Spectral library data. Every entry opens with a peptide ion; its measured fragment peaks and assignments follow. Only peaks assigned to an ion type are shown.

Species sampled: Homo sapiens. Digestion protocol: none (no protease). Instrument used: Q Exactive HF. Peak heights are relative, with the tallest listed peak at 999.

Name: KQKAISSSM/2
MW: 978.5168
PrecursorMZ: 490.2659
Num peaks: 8
84.045 231 imm. Q-NH3
84.082 999 imm. K-NH3
86.097 932 imm. L/I
104.053 907 imm. M
150.059 902 y(1)
237.091 636 y(2)
257.161 227 b(2)
569.378 225 b(5)
Probability correct: 0.99